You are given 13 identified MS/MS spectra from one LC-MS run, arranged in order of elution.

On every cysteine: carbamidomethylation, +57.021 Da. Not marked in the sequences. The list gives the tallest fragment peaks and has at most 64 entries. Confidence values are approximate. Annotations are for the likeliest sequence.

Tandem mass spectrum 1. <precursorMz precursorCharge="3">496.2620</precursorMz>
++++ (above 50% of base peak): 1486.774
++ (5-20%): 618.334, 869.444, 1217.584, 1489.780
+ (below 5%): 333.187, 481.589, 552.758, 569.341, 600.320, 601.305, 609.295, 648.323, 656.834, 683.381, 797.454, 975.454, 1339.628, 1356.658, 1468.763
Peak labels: [(333.187, "y3"), (618.334, "y5"), (975.454, "y9"), (552.758, "y10++"), (1217.584, "y11"), (609.295, "y11++"), (569.341, "b5"), (683.381, "b6"), (869.444, "b8"), (656.834, "b12++"), (600.320, "y5-H2O"), (601.305, "y5-NH3"), (1356.658, "y12-NH3"), (648.323, "b12-NH3++"), (1486.774, "parent")]
Sequence: IRIEGNADERGTR 99%
Modifications: none
Elemental formula: C59H103N23O22

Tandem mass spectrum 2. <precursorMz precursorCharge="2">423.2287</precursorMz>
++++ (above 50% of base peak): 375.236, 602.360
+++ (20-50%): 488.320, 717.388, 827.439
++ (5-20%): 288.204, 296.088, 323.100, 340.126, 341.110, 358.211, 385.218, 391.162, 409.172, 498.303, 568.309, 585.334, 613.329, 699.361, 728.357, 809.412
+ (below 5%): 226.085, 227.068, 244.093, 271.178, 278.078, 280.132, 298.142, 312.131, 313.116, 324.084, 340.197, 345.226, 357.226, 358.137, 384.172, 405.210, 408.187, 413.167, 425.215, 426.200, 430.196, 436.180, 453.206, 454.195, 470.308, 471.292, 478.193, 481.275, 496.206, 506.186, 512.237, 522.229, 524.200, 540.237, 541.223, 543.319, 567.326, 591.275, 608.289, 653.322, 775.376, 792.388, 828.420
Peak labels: [(288.204, "y2"), (375.236, "y3"), (488.320, "y4"), (602.360, "y5"), (717.388, "y6"), (244.093, "b2"), (358.137, "b3"), (271.178, "y2-NH3"), (357.226, "y3-H2O"), (358.211, "y3-NH3"), (470.308, "y4-H2O"), (471.292, "y4-NH3"), (585.334, "y5-NH3"), (226.085, "b2-H2O"), (227.068, "b2-NH3"), (340.126, "b3-H2O"), (341.110, "b3-NH3"), (453.206, "b4-H2O"), (454.195, "b4-NH3"), (540.237, "b5-H2O"), (541.223, "b5-NH3"), (653.322, "b6-H2O"), (430.196, "int(DNIS)")]
Sequence: QDNISLR 99%
Modifications: none
Elemental formula: C34H60N12O13

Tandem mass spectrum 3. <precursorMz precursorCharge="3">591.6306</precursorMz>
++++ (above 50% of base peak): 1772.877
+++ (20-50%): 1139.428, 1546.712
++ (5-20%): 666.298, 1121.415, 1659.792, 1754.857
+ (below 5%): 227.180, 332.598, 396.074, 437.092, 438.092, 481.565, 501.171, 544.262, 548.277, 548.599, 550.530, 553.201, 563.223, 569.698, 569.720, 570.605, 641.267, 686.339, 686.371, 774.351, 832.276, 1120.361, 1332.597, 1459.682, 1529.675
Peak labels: [(544.262, "y8++"), (666.298, "y10++"), (1459.682, "y11"), (1546.712, "y12"), (1659.792, "y13"), (686.371, "b6"), (1529.675, "y12-NH3"), (1772.877, "parent")]
Sequence: ILSKEDYDRTETFR 90%
Modifications: none
Elemental formula: C77H121N21O27

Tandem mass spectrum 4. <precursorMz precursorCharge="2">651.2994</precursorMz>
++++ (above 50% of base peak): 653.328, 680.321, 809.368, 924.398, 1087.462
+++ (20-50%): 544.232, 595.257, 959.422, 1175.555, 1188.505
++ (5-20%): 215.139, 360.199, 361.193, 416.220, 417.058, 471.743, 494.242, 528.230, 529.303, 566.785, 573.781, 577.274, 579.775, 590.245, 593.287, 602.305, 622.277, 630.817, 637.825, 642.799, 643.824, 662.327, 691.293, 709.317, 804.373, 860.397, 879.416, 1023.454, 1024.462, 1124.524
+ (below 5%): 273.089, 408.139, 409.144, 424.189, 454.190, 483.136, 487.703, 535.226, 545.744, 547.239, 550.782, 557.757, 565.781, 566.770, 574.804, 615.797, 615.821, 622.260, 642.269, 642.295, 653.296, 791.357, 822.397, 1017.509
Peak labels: [(593.287, "y5"), (680.321, "y6"), (809.368, "y7"), (924.398, "y8"), (1087.462, "y9"), (544.232, "y9++"), (1188.505, "y10"), (215.139, "b2"), (622.277, "b5"), (709.317, "b6"), (822.397, "b7"), (879.416, "b8"), (662.327, "y6-H2O"), (791.357, "y7-H2O"), (860.397, "y8-CH4SO"), (454.190, "y8-NH3++"), (535.226, "y9-H2O++"), (360.199, "b3-H2O"), (691.293, "b6-H2O"), (804.373, "b7-H2O"), (642.295, "parent-H2O++"), (642.799, "parent-NH3++"), (408.139, "int(YDE)")]
Sequence: ITYDESIGEM(+15.99)K 99%
Modifications: oxidation on M10
Elemental formula: C55H88N12O22S

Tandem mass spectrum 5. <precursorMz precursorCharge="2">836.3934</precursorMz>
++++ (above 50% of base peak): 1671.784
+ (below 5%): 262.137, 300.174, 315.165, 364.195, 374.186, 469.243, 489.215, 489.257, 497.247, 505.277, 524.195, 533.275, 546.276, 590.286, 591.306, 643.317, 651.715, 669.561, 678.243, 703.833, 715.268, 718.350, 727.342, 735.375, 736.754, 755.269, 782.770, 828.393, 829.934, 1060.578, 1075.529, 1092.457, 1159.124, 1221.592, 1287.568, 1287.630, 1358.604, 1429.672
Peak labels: [(262.137, "y2"), (591.306, "y5"), (315.165, "b3"), (533.275, "b5"), (590.286, "b6"), (718.350, "b7"), (505.277, "a5"), (1671.784, "parent")]
Sequence: DKAAFGQAEYDITDK 90%
Modifications: none
Elemental formula: C73H110N18O27

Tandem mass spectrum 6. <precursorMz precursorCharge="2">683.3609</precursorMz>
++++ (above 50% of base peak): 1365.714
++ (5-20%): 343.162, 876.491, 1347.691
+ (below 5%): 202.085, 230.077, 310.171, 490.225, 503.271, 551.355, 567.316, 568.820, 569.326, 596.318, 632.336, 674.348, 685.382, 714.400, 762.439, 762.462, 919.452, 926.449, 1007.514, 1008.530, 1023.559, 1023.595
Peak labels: [(310.171, "y2"), (551.355, "y4"), (762.462, "y7"), (876.491, "y8"), (1023.559, "y9"), (568.820, "y10++"), (230.077, "b2"), (343.162, "b3"), (490.225, "b4"), (926.449, "b9-NH3"), (202.085, "a2"), (674.348, "parent-H2O++"), (1365.714, "parent"), (569.326, "y10++ M+1")]
Sequence: NDIFNGPGKIYK 99%
Modifications: none
Elemental formula: C63H96N16O18

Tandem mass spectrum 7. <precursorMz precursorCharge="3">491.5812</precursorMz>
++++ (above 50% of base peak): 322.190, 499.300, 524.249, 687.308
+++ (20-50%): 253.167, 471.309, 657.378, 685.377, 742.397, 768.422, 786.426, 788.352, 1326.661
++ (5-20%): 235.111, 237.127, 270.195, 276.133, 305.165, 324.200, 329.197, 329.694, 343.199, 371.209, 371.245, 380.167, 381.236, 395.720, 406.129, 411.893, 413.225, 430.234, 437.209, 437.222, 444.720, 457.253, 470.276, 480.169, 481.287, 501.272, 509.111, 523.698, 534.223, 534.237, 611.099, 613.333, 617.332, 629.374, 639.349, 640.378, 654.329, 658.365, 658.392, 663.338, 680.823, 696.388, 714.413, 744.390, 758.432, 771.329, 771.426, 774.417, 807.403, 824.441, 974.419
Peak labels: [(322.190, "y2"), (437.209, "y3"), (524.249, "y4"), (687.308, "y5"), (788.352, "y6"), (974.419, "y7"), (270.195, "b2"), (499.300, "b4"), (685.377, "b5"), (343.199, "b5++"), (786.426, "b6"), (305.165, "y2-NH3"), (771.329, "y6-NH3"), (253.167, "b2-NH3"), (481.287, "b4-H2O"), (768.422, "b6-H2O"), (758.432, "a6")]
Sequence: IRQTWTYSDFR 99%
Modifications: none
Elemental formula: C67H97N19O19

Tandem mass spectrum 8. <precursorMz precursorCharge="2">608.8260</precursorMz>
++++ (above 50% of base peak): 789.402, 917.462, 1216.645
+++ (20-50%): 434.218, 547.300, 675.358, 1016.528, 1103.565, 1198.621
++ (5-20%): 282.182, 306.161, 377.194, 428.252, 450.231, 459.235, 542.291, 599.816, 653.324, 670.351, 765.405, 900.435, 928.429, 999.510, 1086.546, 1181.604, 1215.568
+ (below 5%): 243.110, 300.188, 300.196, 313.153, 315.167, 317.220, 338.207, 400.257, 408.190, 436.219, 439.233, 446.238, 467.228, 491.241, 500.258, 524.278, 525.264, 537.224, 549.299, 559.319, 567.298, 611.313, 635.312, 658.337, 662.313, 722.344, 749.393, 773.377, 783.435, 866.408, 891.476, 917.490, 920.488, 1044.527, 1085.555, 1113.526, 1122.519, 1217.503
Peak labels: [(306.161, "y2"), (377.194, "y3"), (434.218, "y4"), (547.300, "y5"), (675.358, "y6"), (789.402, "y7"), (917.462, "y8"), (459.235, "y8++"), (1016.528, "y9"), (1103.565, "y10"), (300.196, "b3"), (428.252, "b4"), (542.291, "b5"), (670.351, "b6"), (783.435, "b7"), (658.337, "y6-NH3"), (900.435, "y8-NH3"), (999.510, "y9-NH3"), (500.258, "y9-NH3++"), (1085.555, "y10-H2O"), (1086.546, "y10-NH3"), (282.182, "b3-H2O"), (524.278, "b5-H2O"), (525.264, "b5-NH3"), (653.324, "b6-NH3"), (400.257, "a4"), (599.816, "parent-H2O++"), (1216.645, "parent"), (243.110, "int(QN)"), (315.167, "int(SVQ)")]
Sequence: LSVQNQLGAMR 99%
Modifications: none
Elemental formula: C50H89N17O16S

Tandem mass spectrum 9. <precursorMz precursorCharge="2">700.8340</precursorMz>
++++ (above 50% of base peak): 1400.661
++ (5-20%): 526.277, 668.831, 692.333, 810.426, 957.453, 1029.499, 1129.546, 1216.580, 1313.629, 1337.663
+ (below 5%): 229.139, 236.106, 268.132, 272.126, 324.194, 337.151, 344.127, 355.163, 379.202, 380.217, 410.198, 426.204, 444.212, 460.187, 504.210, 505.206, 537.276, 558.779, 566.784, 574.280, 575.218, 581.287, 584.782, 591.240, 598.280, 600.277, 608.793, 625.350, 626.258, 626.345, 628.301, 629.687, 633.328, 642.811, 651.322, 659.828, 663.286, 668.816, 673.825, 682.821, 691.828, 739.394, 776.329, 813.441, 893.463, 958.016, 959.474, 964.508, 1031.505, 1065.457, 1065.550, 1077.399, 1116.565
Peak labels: [(379.202, "y3"), (526.277, "y4"), (625.350, "y5"), (739.394, "y6"), (810.426, "y7"), (957.453, "y8"), (1129.546, "y10"), (1216.580, "y11"), (608.793, "y11++"), (1313.629, "y12"), (272.126, "b3"), (444.212, "b5"), (591.240, "b6"), (776.329, "b8"), (893.463, "y8-CH4SO"), (1065.550, "y10-CH4SO"), (600.277, "y11-NH3++"), (355.163, "b4-H2O"), (426.204, "b5-H2O"), (598.280, "b7-CH4SO"), (668.831, "parent-CH4SO++"), (691.828, "parent-H2O++"), (692.333, "parent-NH3++"), (1400.661, "parent"), (504.210, "int(PSTAM(+15.99))")]
Sequence: SPSTAM(+15.99)ANVFGFR 99%
Modifications: oxidation on M6
Elemental formula: C61H93N17O19S

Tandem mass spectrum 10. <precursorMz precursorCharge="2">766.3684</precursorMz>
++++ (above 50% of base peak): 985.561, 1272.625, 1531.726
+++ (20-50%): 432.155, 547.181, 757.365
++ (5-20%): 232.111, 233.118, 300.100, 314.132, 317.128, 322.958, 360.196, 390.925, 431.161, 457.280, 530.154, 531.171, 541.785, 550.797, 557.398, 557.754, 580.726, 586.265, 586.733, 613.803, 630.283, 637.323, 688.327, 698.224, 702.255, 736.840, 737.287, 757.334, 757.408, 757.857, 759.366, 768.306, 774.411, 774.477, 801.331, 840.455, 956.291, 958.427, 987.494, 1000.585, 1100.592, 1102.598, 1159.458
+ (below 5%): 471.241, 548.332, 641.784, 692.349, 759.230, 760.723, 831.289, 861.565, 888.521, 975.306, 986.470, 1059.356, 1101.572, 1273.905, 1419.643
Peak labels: [(557.398, "y5"), (888.521, "y8"), (985.561, "y9"), (1100.592, "y10"), (550.797, "y10++"), (1272.625, "y12"), (317.128, "b3"), (432.155, "b4"), (547.181, "b5"), (1159.458, "b11"), (541.785, "y10-H2O++"), (232.111, "a2"), (757.365, "parent-H2O++"), (757.857, "parent-NH3++"), (1531.726, "parent")]
Sequence: CVGDDPDTDLALIK 99%
Modifications: only the fixed ones
Elemental formula: C64H106N16O25S

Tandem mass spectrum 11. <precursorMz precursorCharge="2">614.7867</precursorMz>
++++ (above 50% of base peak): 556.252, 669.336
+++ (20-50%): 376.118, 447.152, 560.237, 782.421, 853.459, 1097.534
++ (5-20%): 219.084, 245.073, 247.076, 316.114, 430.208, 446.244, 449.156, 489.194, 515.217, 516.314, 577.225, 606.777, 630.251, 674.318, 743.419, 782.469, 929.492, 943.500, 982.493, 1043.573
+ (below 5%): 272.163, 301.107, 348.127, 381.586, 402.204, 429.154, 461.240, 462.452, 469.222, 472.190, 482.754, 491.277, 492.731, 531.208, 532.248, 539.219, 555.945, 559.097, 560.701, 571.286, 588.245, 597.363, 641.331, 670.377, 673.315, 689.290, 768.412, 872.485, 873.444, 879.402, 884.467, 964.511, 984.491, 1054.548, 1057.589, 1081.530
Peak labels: [(469.222, "y3"), (556.252, "y4"), (669.336, "y5"), (782.421, "y6"), (853.459, "y7"), (982.493, "y8"), (1097.534, "y9"), (247.076, "b2"), (376.118, "b3"), (447.152, "b4"), (560.237, "b5"), (673.315, "b6"), (539.219, "y4-NH3"), (964.511, "y8-H2O"), (482.754, "y8-H2O++"), (219.084, "a2"), (348.127, "a3"), (316.114, "int(DEA)")]
Sequence: MDEAIISYMR 99%
Modifications: none
Elemental formula: C52H85N13O17S2

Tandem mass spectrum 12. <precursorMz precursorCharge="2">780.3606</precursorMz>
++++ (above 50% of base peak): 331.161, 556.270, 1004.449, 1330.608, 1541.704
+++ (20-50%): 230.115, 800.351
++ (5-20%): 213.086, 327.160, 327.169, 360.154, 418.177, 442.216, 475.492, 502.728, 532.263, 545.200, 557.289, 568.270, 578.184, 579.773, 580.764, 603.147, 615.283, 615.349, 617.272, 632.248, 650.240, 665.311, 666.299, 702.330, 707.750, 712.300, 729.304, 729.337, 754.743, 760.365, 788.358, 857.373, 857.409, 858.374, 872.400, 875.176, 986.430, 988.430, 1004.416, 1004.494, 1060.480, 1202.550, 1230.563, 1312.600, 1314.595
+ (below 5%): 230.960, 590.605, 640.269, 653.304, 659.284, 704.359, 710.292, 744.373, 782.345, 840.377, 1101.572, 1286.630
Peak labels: [(230.115, "y2"), (331.161, "y3"), (556.270, "y6"), (760.365, "y8"), (213.086, "b2"), (360.154, "b3"), (800.351, "b9"), (857.373, "b10"), (1004.449, "b11"), (1330.608, "b15"), (640.269, "b7-H2O"), (782.345, "b9-H2O"), (986.430, "b11-H2O"), (1312.600, "b15-H2O")]
Sequence: DPFGGPSAAGFPGATPN 90%
Modifications: none
Elemental formula: C70H98N18O23

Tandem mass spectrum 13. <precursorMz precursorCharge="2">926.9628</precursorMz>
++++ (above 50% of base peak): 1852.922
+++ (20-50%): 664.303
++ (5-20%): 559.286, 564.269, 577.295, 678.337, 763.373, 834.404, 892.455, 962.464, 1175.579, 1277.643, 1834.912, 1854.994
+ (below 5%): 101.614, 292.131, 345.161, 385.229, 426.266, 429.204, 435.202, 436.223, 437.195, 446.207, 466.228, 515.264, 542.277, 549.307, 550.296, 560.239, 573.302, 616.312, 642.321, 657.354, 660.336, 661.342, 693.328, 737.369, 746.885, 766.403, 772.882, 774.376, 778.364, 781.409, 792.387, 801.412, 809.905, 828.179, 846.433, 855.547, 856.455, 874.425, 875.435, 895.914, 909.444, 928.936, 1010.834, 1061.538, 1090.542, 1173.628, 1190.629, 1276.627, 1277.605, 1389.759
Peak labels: [(435.202, "y3"), (664.303, "y5"), (763.373, "y6"), (834.404, "y7"), (962.464, "y8"), (1061.538, "y9"), (1175.579, "y10"), (1276.627, "y11"), (781.409, "y14++"), (809.905, "y15++"), (292.131, "b3"), (577.295, "b6"), (678.337, "b7"), (792.387, "b8"), (1090.542, "b11"), (737.369, "y13-NH3++"), (772.882, "y14-NH3++"), (801.412, "y15-NH3++"), (345.161, "b4-H2O"), (446.207, "b5-H2O"), (559.286, "b6-H2O"), (660.336, "b7-H2O"), (774.376, "b8-H2O"), (874.425, "b9-NH3"), (1852.922, "parent")]
Sequence: SFGATLTNVQAVTQEMR 99%
Modifications: none
Elemental formula: C78H129N23O27S

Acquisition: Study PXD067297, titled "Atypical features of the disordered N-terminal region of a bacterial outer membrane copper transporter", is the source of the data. Derived from Caulobacter vibrioides NA1000. Sample details: strain: NA1000; medium: PYE. Proteolytic enzyme: trypsin. Acquisition instrument: timsTOF Pro.